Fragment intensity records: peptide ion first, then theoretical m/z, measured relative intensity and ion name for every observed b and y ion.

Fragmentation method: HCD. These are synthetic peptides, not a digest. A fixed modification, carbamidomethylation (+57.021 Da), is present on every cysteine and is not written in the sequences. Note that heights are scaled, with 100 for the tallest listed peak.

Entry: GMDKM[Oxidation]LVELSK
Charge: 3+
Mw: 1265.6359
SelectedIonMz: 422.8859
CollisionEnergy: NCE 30
mz: [147.1128,189.0692,234.1448,347.2289,432.1911,476.2715,482.2808,539.7943,575.3399,579.2265,688.4240,692.3106,835.4594]
intensity: [100,10,42,16,10,51,12,22,18,16,11,26,9]
ion: ["y1","b2","y2","y3","b4","y4","y8++","y9++","y5","b5","y6","b6","y7"]

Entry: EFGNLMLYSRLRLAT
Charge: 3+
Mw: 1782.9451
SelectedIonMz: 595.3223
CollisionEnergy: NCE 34
mz: [120.0655,191.1026,277.1183,408.7561,460.2878,490.2878,546.8298,573.3719,612.3501,668.8921,725.9136,754.4243,827.9585,1092.6523]
intensity: [14,3,4,8,2,25,68,3,98,61,19,100,11,35]
ion: ["y1","y2","b2","y7++","y4","y8++","y9++","y5","y10++","y11++","y12++","y13++","y14++","y9"]

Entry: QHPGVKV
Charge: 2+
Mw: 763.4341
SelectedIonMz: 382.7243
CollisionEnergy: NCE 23
mz: [118.0863,246.1812,250.1656,266.1248,318.6950,324.1848,402.2711,499.3239,519.2674,636.3828,647.3624]
intensity: [7,17,3,17,3,18,2,100,10,2,4]
ion: ["y1","y2","y5++","b2","y6++","b6++","y4","y5","b5","y6","b6"]

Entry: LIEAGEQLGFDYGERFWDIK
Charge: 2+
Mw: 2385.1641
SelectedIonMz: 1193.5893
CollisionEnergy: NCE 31
mz: [147.1128,227.1754,260.1969,356.2180,375.2238,427.2551,484.2766,561.3031,613.3192,708.3715,741.3777,766.8621,823.4041,854.4618,864.4727,887.4334,911.4833,951.9547,980.4654,993.5153,1015.9839,1050.5367,1058.5516,1063.9945,1080.5052,1120.5366,1137.0472,1173.5786,1213.6000,1328.6270,1475.6954,1532.7168,1645.8009,1773.8595]
intensity: [27,41,100,31,18,11,8,9,17,7,29,1,1,15,15,6,5,5,12,4,19,17,1,5,18,1,3,6,42,13,6,27,9,2]
ion: ["y1","b2","y2","b3","y3","b4","b5","y4","b6","y5","b7","y12++","y13++","b8","y6","y14++","b9","y15++","y16++","y7","y17++","y8","b10","b18++","y18++","b19++","y19++","b11","y9","y10","y11","y12","y13","y14"]

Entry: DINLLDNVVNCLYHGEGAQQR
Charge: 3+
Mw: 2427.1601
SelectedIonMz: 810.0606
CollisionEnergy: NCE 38
mz: [175.1190,229.1183,303.1775,343.1612,431.2361,441.7125,456.2453,502.2732,523.2441,559.2947,569.3293,579.7861,659.8015,688.3373,716.8229,745.3588,766.3572,815.8914,872.9128,882.4177,930.4263,986.9683,1045.4810,1158.5651,1318.5957,1432.6387,1531.7070]
intensity: [17,59,7,100,6,15,14,5,6,33,2,2,8,10,13,80,18,5,5,64,6,4,44,14,13,26,12]
ion: ["y1","b2","y2","b3","y3","y8++","b4","y4","y9++","y5","b5","y10++","y11++","y6","y12++","y7","y13++","y14++","y15++","y8","y16++","y17++","y9","y10","y11","y12","y13"]

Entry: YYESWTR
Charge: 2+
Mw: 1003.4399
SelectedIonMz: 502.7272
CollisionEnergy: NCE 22
mz: [175.1190,275.1426,276.1666,327.1339,339.6639,421.1956,456.1765,462.2459,543.2086,549.2780,678.3206,729.2878,830.3356,841.3839]
intensity: [2,1,4,40,1,4,8,7,2,31,100,1,1,20]
ion: ["y1","y4++","y2","b2","y5++","y6++","b3","y3","b4","y4","y5","b5","b6","y6"]

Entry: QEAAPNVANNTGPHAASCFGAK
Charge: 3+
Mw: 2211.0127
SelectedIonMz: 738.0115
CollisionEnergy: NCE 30
mz: [147.1128,218.1499,258.1085,275.1714,329.1456,400.1827,422.2398,523.2478,551.7585,602.2824,659.3038,669.3025,716.3253,740.3396,751.8439,801.3781,811.3767,858.3995,906.9260,942.4445,948.4356,977.9631,1045.4884,1102.5099,1203.5575,1317.6005,1431.6434,1502.6805]
intensity: [13,4,24,8,31,12,6,6,7,5,7,8,17,12,36,21,9,17,100,15,5,10,8,14,7,6,6,6]
ion: ["y1","y2","b2","y3","b3","b4","y4","y10++","y11++","y12++","y13++","y6","y14++","y7","y15++","y16++","y8","y17++","y18++","y19++","y9","y20++","y10","y11","y12","y13","y14","y15"]

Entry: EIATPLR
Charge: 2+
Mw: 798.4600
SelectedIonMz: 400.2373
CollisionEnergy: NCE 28
mz: [175.1190,243.1339,243.6554,279.1739,288.2030,385.2558,486.3035,557.3406,670.4246]
intensity: [13,8,7,2,3,100,25,88,2]
ion: ["y1","b2","y4++","y5++","y2","y3","y4","y5","y6"]

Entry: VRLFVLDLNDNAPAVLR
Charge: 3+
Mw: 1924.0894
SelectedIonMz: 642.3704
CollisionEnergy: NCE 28
mz: [175.1190,278.1843,288.2030,387.2714,422.2580,458.3085,516.3293,555.3613,593.3350,615.3977,626.3984,650.3564,685.8750,728.4818,740.4413,843.5087,855.4683,956.5928,969.5112]
intensity: [12,33,10,4,8,10,5,100,5,21,18,4,16,16,25,46,18,13,16]
ion: ["y1","y5++","y2","y3","b7++","y4","b4","y5","b10++","b5","y6","b11++","b12++","b6","y7","b7","y8","b8","y9"]

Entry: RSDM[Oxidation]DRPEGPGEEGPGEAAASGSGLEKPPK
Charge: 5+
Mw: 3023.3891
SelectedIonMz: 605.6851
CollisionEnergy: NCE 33
mz: [147.1128,171.1128,244.1404,244.1656,341.2183,356.2236,359.1674,384.7343,389.1690,405.5121,428.2504,448.5263,456.7611,469.3133,499.2632,500.2771,502.2167,518.2704,530.7275,535.7957,561.2845,571.3142,579.2538,598.3559,606.8328,607.7646,621.2297,671.3541,672.2859,699.8648,711.4399,736.8072,748.3912,765.3179,768.4614,776.9019,842.3550,855.4935,906.8763,912.5149,999.5469,1070.5841,1141.6212]
intensity: [10,4,2,18,70,3,9,7,2,2,11,3,11,13,36,41,14,7,45,37,2,31,3,16,84,49,7,9,84,26,4,41,19,100,12,11,19,7,12,17,15,9,5]
ion: ["y1","y3++","b2","y2","y3","y6++","b3","y7++","b6++","b11+++","y8++","b12+++","y9++","y4","y16+++","y10++","b8++","y17+++","b9++","y11++","y18+++","y12++","b10++","y5","y13++","b11++","b5","y14++","b12++","y15++","y6","b13++","y16++","b14++","y7","y17++","b16++","y8","b17++","y9","y10","y11","y12"]

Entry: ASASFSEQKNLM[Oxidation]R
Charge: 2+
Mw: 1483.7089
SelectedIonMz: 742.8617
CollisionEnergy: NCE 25
mz: [159.0764,175.1190,230.1135,317.1456,322.1544,435.2384,464.2140,511.2584,549.2814,551.2460,584.7926,628.3086,655.8059,663.8271,677.3763,680.2886,707.3432,805.4349,808.3472,934.4775,936.4421,1021.5095,1050.4851,1163.5691,1168.5779,1255.6100,1310.6045,1326.6471]
intensity: [14,46,7,25,14,18,10,31,72,7,50,100,3,93,44,13,42,64,14,38,19,93,9,13,28,16,9,4]
ion: ["b2","y1","b3","b4","y2","y3","b5","y8++","y4","b6","y9++","y10++","b12++","y11++","y5","b7","y12++","y6","b8","y7","b9","y8","b10","b11","y9","y10","b12","y11"]

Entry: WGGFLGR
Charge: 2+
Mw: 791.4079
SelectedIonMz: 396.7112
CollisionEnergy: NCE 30
mz: [175.1190,232.1404,244.1080,301.1295,345.2245,492.2929,549.3143,606.3358]
intensity: [7,10,3,2,13,15,35,100]
ion: ["y1","y2","b2","b3","y3","y4","y5","y6"]

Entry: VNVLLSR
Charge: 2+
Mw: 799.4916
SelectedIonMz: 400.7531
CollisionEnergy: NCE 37
mz: [175.1190,214.1186,244.6632,262.1510,313.1870,375.2350,488.3191,587.3875,701.4304]
intensity: [51,100,1,25,6,72,81,57,39]
ion: ["y1","b2","y4++","y2","b3","y3","y4","y5","y6"]